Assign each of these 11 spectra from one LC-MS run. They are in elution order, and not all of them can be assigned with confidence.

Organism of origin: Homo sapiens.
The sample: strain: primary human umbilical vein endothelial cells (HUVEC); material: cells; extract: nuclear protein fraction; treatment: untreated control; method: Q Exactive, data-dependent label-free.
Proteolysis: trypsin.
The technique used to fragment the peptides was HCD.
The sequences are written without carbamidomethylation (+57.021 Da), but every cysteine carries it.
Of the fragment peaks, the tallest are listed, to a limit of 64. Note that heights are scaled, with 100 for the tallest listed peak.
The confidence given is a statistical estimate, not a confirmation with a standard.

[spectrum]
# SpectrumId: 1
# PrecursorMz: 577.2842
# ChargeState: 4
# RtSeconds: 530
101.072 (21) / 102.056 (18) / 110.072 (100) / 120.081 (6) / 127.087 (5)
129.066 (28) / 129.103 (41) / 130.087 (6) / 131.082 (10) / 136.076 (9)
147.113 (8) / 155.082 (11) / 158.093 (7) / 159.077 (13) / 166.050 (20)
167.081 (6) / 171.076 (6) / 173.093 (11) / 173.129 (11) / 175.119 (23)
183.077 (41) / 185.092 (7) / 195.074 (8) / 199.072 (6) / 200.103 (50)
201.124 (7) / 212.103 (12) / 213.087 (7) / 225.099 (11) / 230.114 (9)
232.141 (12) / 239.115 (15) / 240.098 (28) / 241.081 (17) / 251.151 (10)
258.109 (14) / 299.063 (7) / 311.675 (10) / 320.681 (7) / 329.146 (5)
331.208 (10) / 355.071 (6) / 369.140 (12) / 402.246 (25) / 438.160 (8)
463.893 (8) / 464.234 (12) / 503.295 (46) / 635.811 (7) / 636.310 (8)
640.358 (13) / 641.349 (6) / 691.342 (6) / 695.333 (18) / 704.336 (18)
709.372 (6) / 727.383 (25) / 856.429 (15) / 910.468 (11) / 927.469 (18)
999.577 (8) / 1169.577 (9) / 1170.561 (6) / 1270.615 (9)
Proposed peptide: AQEQQ[Deamidated]SLIHTNQAESHTAVGR
ID confidence: 55%
Competing matches: AQEQ[Deamidated]QSLIHTNQAESHTAVGR (40%)
The peaks do not settle the modification site.
Protein's organism: Homo sapiens
Peak labels, taking the likeliest candidate: 101.072 (imm(Q)); 102.056 (imm(E)); 110.072 (imm(H)); 155.082 (int. TA-H2O); 158.093 (y1-NH3); 173.093 (int. TA); 173.129 (int. SL-CO); 175.119 (y1); 183.077 (b2-NH3); 200.103 (b2); 201.124 (int. SL); 225.099 (int. SH); 230.114 (int. QE-CO); 232.141 (y2); 239.115 (int. HT); 240.098 (int. QE-H2O); 251.151 (int. IH); 258.109 (int. QE); 311.675 (y6-H2O²⁺); 320.681 (y6²⁺); 329.146 (b3); 331.208 (y3); 402.246 (y4); 464.234 (y9²⁺); 503.295 (y5); 635.811 (y12²⁺); 636.310 (y12²⁺ M+1); 640.358 (y6); 695.333 (y13-H2O²⁺); 704.336 (y13²⁺); 709.372 (y7-H2O); 727.383 (y7); 856.429 (y8); 927.469 (y9); 1169.577 (y11); 1270.615 (y12)

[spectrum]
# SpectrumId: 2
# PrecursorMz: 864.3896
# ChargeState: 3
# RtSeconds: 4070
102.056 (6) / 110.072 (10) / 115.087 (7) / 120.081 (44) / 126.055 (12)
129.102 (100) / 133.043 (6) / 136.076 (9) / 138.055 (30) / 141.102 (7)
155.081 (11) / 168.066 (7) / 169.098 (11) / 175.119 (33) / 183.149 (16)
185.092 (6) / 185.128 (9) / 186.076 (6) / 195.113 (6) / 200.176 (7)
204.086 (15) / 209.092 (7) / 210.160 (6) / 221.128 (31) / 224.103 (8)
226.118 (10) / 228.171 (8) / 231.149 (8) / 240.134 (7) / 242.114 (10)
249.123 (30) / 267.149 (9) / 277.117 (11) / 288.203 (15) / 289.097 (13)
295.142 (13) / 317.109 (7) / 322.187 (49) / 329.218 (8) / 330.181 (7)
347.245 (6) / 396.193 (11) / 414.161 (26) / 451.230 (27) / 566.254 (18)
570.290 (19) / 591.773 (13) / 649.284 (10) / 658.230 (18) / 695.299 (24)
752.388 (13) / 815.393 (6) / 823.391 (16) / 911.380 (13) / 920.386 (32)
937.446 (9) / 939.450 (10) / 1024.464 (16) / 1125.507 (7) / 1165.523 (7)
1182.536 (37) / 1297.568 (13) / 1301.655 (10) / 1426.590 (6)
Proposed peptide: KVTFFEPGSGDEN[Deamidated]GTSNKEDEFR
ID confidence: 99%
Competing matches: none found
Protein's organism: Homo sapiens
Peak labels: 102.056 (imm(E)); 120.081 (imm(F)); 155.081 (int. PG); 175.119 (y1); 200.176 (a2); 210.160 (b2-H2O); 221.128 (int. TF-CO); 224.103 (int. PGS-H2O); 226.118 (y3²⁺); 228.171 (b2); 242.114 (int. PGS); 249.123 (int. TF); 267.149 (int. FF-CO); 277.117 (int. FE); 295.142 (int. FF); 317.109 (int. GSGD); 322.187 (y2); 329.218 (b3); 396.193 (int. TFF); 414.161 (int. PGSGD); 451.230 (y3); 566.254 (y4); 591.773 (y10²⁺); 649.284 (y11²⁺); 695.299 (y5); 752.388 (b6); 823.391 (y6); 911.380 (y17-H2O²⁺); 920.386 (y17²⁺); 937.446 (y7); 1024.464 (y8); 1125.507 (y9); 1165.523 (y10-NH3); 1182.536 (y10); 1297.568 (y11); 1426.590 (y12)

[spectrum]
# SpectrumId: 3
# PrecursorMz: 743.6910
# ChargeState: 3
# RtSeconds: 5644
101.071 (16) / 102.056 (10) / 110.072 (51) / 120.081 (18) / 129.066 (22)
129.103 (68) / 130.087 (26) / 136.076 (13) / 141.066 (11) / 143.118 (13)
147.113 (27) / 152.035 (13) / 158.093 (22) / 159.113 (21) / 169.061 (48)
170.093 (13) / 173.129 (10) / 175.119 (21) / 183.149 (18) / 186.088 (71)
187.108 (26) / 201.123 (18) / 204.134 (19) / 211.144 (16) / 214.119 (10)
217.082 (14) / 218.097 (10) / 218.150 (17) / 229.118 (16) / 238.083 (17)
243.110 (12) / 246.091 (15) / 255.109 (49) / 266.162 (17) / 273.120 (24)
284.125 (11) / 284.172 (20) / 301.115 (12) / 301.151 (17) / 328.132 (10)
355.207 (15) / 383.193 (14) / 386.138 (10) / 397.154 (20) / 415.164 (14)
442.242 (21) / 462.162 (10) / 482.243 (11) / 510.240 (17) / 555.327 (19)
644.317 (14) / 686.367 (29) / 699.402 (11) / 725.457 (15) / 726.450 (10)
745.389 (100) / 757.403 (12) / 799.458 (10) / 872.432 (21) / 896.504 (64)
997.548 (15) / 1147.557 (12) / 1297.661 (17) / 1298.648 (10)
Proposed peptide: GQSVNMTDVN[Deamidated]GQTPLMLSAHK
ID confidence: 90%
Competing matches: GQSVNMTDVNGQ[Deamidated]TPLMLSAHK (5%)
The peaks do not settle the modification site.
Protein's organism: Homo sapiens
Peak labels, taking the likeliest candidate: 101.071 (imm(Q)); 110.072 (imm(H)); 129.103 (y1-H2O); 130.087 (y1-NH3); 147.113 (y1); 158.093 (a2); 159.113 (int. SV-CO); 169.061 (b2-NH3); 173.129 (int. LS-CO); 183.149 (int. PL-CO); 186.088 (b2); 187.108 (int. SV); 201.123 (int. LS); 211.144 (int. PL); 214.119 (int. VN); 217.082 (int. TD); 218.097 (int. NM-CO); 246.091 (int. NM); 255.109 (b3-H2O); 266.162 (y2-H2O); 273.120 (b3); 284.172 (y2); 301.115 (int. N[Deamidated]GQ); 301.151 (int. SVN); 355.207 (y3); 442.242 (y4); 555.327 (y5); 686.367 (y6); 799.458 (y7); 872.432 (y16²⁺); 896.504 (y8); 997.548 (y9); 1297.661 (y12)

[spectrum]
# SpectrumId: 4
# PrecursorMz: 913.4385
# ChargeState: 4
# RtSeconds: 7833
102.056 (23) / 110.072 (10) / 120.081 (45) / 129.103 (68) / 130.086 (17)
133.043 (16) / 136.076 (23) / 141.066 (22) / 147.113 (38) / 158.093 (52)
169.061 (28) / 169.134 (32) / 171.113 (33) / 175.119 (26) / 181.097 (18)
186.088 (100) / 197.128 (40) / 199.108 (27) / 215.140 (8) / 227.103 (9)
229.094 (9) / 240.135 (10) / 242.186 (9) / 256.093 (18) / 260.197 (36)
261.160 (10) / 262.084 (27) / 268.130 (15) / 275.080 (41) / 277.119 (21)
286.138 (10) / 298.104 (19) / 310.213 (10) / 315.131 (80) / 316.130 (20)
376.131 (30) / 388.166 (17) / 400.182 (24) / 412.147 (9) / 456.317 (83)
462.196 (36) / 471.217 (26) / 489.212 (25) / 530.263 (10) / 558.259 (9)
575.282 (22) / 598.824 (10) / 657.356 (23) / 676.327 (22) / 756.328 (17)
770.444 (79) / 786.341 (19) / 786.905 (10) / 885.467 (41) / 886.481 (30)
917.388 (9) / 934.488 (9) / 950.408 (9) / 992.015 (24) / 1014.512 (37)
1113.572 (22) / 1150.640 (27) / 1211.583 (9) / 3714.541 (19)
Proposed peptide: NAEFLTCNIPTSNASNNMVTTEKVEN[Deamidated]GQEPVIK
ID confidence: 90%
Competing matches: none found
Protein's organism: Homo sapiens
Peak labels: 102.056 (imm(E)); 120.081 (imm(F)); 129.103 (y1-H2O); 130.086 (y1-NH3); 133.043 (imm(C(cam))); 147.113 (y1); 158.093 (a2); 169.061 (b2-NH3); 169.134 (int. PV-CO); 171.113 (int. PT-CO); 181.097 (int. PT-H2O); 186.088 (b2); 197.128 (int. PV); 199.108 (int. PT); 215.140 (int. LT); 227.103 (int. EP); 229.094 (int. NN); 242.186 (y2-H2O); 260.197 (y2); 261.160 (int. FL); 262.084 (int. TC); 268.130 (int. PTS-H2O); 275.080 (int. CN); 277.119 (int. EF); 286.138 (int. PTS); 298.104 (b3-NH3); 310.213 (int. PVI); 315.131 (b3); 376.131 (int. TCN); 388.166 (int. CNI); 400.182 (int. PTSN); 456.317 (y4); 462.196 (b4); 471.217 (int. PTSNA); 489.212 (int. LTCN); 558.259 (b5-NH3); 575.282 (b5); 676.327 (b6); 770.444 (y7); 786.905 (y14²⁺); 885.467 (y8); 950.408 (b8); 1014.512 (y9); 1113.572 (y10)

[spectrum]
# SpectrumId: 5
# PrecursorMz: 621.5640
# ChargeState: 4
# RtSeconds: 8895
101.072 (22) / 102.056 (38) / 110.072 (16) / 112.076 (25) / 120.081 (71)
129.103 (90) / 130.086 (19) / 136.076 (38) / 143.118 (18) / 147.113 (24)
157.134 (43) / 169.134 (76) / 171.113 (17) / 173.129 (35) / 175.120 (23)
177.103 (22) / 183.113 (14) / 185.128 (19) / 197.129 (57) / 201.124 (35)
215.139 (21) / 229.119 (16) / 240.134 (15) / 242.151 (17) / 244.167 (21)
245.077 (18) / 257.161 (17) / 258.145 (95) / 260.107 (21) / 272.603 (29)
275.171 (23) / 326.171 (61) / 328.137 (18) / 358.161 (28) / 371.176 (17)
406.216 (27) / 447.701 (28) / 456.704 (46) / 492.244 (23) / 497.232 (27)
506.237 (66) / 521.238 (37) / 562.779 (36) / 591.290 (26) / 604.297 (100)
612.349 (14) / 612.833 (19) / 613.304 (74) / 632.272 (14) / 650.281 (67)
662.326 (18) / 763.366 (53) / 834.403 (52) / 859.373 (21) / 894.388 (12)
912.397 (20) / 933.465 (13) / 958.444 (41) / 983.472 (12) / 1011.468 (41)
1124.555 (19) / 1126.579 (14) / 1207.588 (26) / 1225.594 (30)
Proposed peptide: VCHREETVLTPVEVAIEDMQK
ID confidence: 99%
Competing matches: none found
Protein's organism: Homo sapiens
Peak labels: 101.072 (imm(Q)); 102.056 (imm(E)); 110.072 (imm(H)); 129.103 (y1-H2O); 130.086 (y1-NH3); 143.118 (int. VA-CO); 147.113 (y1); 157.134 (int. AI-CO); 169.134 (int. PV-CO); 171.113 (int. VA); 173.129 (int. TV-CO); 183.113 (int. TV-H2O); 185.128 (int. AI); 197.129 (int. PV); 201.124 (int. TV); 215.139 (int. LT); 229.119 (int. VE); 245.077 (int. ED); 257.161 (y2-H2O); 258.145 (y2-NH3); 260.107 (b2); 275.171 (y2); 326.171 (int. PVE); 358.161 (int. IED); 406.216 (y3); 447.701 (b7-H2O²⁺); 456.704 (b7²⁺); 497.232 (b8-H2O²⁺); 506.237 (b8²⁺); 521.238 (y4); 562.779 (b9²⁺); 604.297 (b10-H2O²⁺); 613.304 (b10²⁺); 632.272 (y5-H2O); 650.281 (y5); 763.366 (y6); 834.403 (y7); 894.388 (b7-H2O); 912.397 (b7); 933.465 (y8); 983.472 (a8); 1011.468 (b8); 1124.555 (b9); 1207.588 (b10-H2O); 1225.594 (b10)

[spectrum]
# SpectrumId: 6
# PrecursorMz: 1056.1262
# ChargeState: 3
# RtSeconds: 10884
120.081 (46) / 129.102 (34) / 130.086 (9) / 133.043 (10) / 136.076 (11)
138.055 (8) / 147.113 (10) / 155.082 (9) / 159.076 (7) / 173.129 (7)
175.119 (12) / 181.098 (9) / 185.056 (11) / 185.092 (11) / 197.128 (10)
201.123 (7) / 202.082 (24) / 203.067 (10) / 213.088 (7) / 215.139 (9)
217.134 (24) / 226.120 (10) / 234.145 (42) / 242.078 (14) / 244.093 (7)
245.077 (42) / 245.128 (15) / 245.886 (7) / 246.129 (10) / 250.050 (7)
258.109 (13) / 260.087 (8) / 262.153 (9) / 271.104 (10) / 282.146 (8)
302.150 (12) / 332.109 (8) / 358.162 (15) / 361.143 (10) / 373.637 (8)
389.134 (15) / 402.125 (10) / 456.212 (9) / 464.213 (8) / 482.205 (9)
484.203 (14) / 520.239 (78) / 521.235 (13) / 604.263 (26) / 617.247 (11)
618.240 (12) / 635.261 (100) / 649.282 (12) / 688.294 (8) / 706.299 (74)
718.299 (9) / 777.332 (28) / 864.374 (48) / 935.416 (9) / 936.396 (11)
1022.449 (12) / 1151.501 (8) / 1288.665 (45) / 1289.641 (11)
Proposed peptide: GSDELFSTCVTNGPFIMSSNSASAAN[Deamidated]GNDSK
ID confidence: 90%
Competing matches: none found
Protein's organism: Homo sapiens
Peak labels: 120.081 (imm(F)); 129.102 (y1-H2O); 130.086 (y1-NH3); 133.043 (imm(C(cam))); 147.113 (y1); 155.082 (int. GP); 159.076 (int. SA); 173.129 (int. VT-CO); 185.056 (int. SD-H2O); 201.123 (int. VT); 202.082 (int. SN); 203.067 (int. SD); 217.134 (int. PF-CO); 234.145 (y2); 242.078 (b3-H2O); 244.093 (int. AN[Deamidated]G); 245.077 (int. DE); 245.128 (int. PF); 258.109 (int. AAN[Deamidated]); 260.087 (b3); 302.150 (int. GPF); 332.109 (int. SDE); 358.162 (int. DEL); 389.134 (b4); 402.125 (int. N[Deamidated]GND); 484.203 (b5-H2O); 520.239 (y5); 617.247 (y6-H2O); 618.240 (y6-NH3); 635.261 (y6); 649.282 (b6); 688.294 (y7-H2O); 706.299 (y7); 718.299 (b7-H2O); 777.332 (y8); 864.374 (y9); 935.416 (y10); 1022.449 (y11)

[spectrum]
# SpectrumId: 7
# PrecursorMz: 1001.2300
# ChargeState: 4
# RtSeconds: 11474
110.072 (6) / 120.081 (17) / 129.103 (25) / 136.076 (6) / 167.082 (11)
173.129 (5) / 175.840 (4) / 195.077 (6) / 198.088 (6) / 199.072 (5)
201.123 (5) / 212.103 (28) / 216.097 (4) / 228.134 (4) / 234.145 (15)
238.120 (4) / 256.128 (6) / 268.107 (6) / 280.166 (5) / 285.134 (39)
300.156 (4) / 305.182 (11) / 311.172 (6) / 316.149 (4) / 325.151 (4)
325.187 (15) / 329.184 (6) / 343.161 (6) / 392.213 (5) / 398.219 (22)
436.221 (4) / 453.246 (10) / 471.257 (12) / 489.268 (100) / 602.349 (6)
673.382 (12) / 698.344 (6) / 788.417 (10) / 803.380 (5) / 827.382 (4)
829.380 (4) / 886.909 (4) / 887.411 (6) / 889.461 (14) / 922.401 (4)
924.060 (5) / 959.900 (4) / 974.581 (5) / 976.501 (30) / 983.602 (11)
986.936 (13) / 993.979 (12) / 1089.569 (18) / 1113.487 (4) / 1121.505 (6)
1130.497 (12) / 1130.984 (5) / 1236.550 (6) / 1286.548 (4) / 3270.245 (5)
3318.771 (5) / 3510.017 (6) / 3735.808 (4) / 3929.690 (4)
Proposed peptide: FHINWEDN[Deamidated]TEKLEDAESSNPNLQSLLSTDALPSASK
ID confidence: 95%
Competing matches: none found
Protein's organism: Homo sapiens
Peak labels: 110.072 (imm(H)); 120.081 (imm(F)); 129.103 (y1-H2O); 173.129 (int. SL-CO); 198.088 (int. QS-H2O); 201.123 (int. SL); 212.103 (int. NP); 216.097 (int. QS); 228.134 (int. IN); 234.145 (y2); 238.120 (int. PSA-H2O); 256.128 (int. PSA); 285.134 (b2); 300.156 (int. DAL); 305.182 (y3); 311.172 (int. LQS-H2O); 325.187 (int. PNL); 329.184 (int. LQS); 343.161 (int. PSAS); 392.213 (y4); 398.219 (b3); 453.246 (int. PNLQ); 471.257 (y5-H2O); 489.268 (y5); 602.349 (y6); 673.382 (y7); 698.344 (b5); 788.417 (y8); 827.382 (b6); 829.380 (b13²⁺); 889.461 (y9); 922.401 (b15²⁺); 976.501 (y10); 986.936 (b16²⁺); 1089.569 (y11); 1130.984 (b19²⁺); 1236.550 (b21²⁺)

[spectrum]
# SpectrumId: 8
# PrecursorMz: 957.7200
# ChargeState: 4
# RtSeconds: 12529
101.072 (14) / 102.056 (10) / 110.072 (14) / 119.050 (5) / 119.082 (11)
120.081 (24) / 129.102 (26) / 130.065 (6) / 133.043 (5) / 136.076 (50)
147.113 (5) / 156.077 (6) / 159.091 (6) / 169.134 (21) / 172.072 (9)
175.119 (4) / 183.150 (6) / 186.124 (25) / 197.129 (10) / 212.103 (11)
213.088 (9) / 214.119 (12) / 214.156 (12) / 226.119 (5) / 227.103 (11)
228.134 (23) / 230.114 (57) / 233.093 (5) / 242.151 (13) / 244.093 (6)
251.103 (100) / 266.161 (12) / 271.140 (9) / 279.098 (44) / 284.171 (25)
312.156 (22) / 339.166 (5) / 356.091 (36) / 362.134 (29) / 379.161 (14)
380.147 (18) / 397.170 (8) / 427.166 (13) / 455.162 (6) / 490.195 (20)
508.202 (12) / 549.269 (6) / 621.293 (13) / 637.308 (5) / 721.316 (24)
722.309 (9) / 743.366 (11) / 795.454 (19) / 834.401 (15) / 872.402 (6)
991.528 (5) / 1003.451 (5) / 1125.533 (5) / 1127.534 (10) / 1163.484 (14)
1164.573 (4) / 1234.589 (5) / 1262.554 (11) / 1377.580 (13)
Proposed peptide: DYTQINVGNLELSANHNILQIVDVCMESEKDHK as its M+1 isotope
ID confidence: 70%
Competing matches: DYTQINVGNLELSANHN[Deamidated]ILQIVDVCMESEKDHK (5%); DYTQINVGNLELSAN[Deamidated]HNILQIVDVCMESEKDHK (5%)
Protein's organism: Homo sapiens
Peak labels, taking the likeliest candidate: 101.072 (imm(Q)); 102.056 (imm(E)); 110.072 (imm(H)); 129.102 (y1-H2O); 133.043 (imm(C(cam))); 136.076 (imm(Y)); 147.113 (y1); 172.072 (int. GN); 186.124 (int. NV-CO); 212.103 (int. TQ-H2O); 214.119 (int. NV); 214.156 (int. QI-CO); 228.134 (int. IN); 230.114 (int. TQ); 242.151 (int. QI); 251.103 (a2); 266.161 (y2-H2O); 271.140 (int. NVG); 279.098 (b2); 284.171 (y2); 362.134 (b3-H2O); 380.147 (b3); 490.195 (b4-H2O); 508.202 (b4); 621.293 (b5); 743.366 (y6); 834.401 (b7); 872.402 (y7); 1003.451 (y8); 1163.484 (y9); 1262.554 (y10); 1377.580 (y11)

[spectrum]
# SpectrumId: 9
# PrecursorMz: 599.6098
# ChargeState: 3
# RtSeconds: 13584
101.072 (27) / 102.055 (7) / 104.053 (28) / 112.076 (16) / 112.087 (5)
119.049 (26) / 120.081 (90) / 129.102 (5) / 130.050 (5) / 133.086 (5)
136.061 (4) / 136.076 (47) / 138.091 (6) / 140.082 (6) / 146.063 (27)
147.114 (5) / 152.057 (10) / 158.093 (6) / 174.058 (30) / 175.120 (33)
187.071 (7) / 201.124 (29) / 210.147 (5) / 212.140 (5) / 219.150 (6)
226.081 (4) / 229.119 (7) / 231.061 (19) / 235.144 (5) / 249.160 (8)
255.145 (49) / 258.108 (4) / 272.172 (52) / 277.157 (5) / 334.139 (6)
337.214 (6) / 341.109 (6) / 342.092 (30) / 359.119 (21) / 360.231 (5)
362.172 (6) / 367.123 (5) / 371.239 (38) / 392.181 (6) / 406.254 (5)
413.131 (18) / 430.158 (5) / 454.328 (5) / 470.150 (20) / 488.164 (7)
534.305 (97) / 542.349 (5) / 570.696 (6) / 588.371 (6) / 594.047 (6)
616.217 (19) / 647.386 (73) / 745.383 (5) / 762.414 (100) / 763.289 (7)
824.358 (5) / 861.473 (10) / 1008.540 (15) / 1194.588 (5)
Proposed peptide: [Carbamyl]-MQNDAGEFVDLYVPR
ID confidence: 90%
Competing matches: none found
Protein's organism: Homo sapiens
Peak labels: 101.072 (imm(Q)); 102.055 (imm(E)); 104.053 (imm(M)); 112.087 (imm(R-NH3)); 120.081 (imm(F)); 136.076 (imm(Y)); 158.093 (y1-NH3); 175.120 (y1); 187.071 (int. DA); 201.124 (int. DL-CO); 229.119 (int. DL); 249.160 (int. LY-CO); 255.145 (y2-NH3); 258.108 (int. AGE); 272.172 (y2); 277.157 (int. LY); 334.139 (int. GEF); 362.172 (int. FVD); 371.239 (y3); 392.181 (int. DLY); 534.305 (y4); 647.386 (y5); 745.383 (y6-NH3); 762.414 (y6); 861.473 (y7); 1008.540 (y8)

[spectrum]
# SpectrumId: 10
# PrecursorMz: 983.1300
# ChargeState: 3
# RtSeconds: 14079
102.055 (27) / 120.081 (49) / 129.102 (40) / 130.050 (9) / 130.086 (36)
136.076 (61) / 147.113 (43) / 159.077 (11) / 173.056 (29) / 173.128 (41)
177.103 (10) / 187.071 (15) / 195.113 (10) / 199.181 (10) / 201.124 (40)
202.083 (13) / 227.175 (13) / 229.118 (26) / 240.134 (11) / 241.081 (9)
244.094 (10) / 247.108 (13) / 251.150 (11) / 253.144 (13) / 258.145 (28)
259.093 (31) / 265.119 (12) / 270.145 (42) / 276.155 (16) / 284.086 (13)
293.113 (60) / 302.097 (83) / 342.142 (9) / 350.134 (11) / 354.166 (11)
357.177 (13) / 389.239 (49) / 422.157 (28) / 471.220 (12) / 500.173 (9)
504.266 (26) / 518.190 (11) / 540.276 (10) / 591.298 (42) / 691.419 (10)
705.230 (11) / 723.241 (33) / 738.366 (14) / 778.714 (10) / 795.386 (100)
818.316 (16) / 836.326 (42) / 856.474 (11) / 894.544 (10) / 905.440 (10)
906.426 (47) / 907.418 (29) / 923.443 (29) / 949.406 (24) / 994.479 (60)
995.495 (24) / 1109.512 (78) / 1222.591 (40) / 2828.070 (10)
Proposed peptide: DGEYEELLNSSSISSLLDAQGFSDLEK as its M+1 isotope
ID confidence: 90%
Competing matches: none found
Protein's organism: Homo sapiens
Peak labels: 102.055 (imm(E)); 120.081 (imm(F)); 129.102 (y1-H2O); 130.086 (y1-NH3); 136.076 (imm(Y)); 147.113 (y1); 159.077 (int. GE-CO); 173.056 (b2); 173.128 (int. SI-CO); 187.071 (int. GE); 199.181 (int. LL-CO); 201.124 (int. SI); 202.083 (int. NS); 227.175 (int. LL); 229.118 (int. LD); 241.081 (int. EE-H2O); 258.145 (y2-H2O); 259.093 (int. EE); 265.119 (int. EY-CO); 276.155 (y2); 284.086 (b3-H2O); 293.113 (int. EY); 302.097 (b3); 350.134 (int. GEY); 389.239 (y3); 422.157 (int. EYE); 504.266 (y4); 591.298 (y5); 705.230 (b6-H2O); 723.241 (b6); 738.366 (y6); 795.386 (y7); 818.316 (b7-H2O); 836.326 (b7); 905.440 (y8-H2O); 906.426 (y8-NH3); 923.443 (y8); 949.406 (b8); 994.479 (y9); 1109.512 (y10); 1222.591 (y11)

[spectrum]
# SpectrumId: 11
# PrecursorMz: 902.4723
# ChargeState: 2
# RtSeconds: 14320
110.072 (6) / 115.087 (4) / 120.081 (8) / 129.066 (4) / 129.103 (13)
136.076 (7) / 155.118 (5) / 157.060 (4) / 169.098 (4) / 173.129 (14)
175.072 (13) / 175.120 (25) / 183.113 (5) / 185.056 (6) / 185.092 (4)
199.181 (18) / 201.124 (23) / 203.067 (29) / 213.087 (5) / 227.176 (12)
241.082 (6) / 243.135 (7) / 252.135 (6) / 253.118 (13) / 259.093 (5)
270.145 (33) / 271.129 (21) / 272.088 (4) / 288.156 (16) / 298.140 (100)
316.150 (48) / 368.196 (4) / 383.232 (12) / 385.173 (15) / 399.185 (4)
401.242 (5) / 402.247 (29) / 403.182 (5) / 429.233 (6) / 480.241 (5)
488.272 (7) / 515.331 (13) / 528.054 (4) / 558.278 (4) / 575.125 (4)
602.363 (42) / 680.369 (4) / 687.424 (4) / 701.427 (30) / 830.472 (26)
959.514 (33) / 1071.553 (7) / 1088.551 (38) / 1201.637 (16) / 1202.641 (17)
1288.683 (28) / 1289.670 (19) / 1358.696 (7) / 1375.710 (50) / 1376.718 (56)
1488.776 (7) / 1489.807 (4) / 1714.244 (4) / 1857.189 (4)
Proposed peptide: N[Deamidated]SLISSLEEEVSILNR
ID confidence: 99%
Competing matches: none found
Protein's organism: Homo sapiens
Peak labels: 173.129 (int. SL-CO); 175.072 (a2); 175.120 (y1); 183.113 (int. SL-H2O); 185.056 (b2-H2O); 199.181 (int. LI-CO); 201.124 (int. SL); 203.067 (b2); 227.176 (int. LI); 241.082 (int. EE-H2O); 243.135 (int. LE); 259.093 (int. EE); 288.156 (a3); 298.140 (b3-H2O); 316.150 (b3); 401.242 (a4); 402.247 (y3); 429.233 (b4); 515.331 (y4); 602.363 (y5); 701.427 (y6); 830.472 (y7); 959.514 (y8); 1088.551 (y9); 1201.637 (y10); 1202.641 (y10 M+1); 1288.683 (y11); 1358.696 (y12-NH3); 1375.710 (y12); 1376.718 (y12 M+1); 1488.776 (y13)